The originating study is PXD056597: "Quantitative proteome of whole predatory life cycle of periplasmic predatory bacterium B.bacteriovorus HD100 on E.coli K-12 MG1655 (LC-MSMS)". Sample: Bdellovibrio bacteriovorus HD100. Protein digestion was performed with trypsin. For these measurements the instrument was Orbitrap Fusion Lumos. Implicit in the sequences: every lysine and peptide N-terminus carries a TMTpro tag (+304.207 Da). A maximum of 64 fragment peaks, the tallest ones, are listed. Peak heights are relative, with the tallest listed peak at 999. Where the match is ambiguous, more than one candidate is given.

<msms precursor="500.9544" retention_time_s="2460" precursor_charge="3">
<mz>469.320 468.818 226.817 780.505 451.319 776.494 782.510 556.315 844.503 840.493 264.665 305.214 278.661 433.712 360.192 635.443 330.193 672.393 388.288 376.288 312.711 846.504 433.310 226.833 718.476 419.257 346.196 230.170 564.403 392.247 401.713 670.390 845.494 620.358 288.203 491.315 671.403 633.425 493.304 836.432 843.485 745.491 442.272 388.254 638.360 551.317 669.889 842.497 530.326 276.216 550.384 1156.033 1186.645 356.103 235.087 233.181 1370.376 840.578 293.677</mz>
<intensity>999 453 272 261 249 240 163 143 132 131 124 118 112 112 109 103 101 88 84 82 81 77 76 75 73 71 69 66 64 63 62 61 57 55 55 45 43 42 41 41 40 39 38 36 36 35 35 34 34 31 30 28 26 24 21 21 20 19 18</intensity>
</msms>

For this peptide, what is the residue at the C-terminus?
Lysine, written K.

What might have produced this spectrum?
GGHYM[Oxidation]ALK [very high, 99%]

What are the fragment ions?
451.319 (y1), 556.315 (b3), 305.214 (cleaved tag), 278.661 (b3++), 433.712 (b5++), 360.192 (b4++), 635.443 (y3), 433.310 (y1-H2O), 718.476 (y4-CH4SO), 419.257 (b2), 564.403 (y2)

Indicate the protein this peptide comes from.
Ribosomal RNA small subunit methyltransferase H (rsmH, P62469), residues 64 to 71.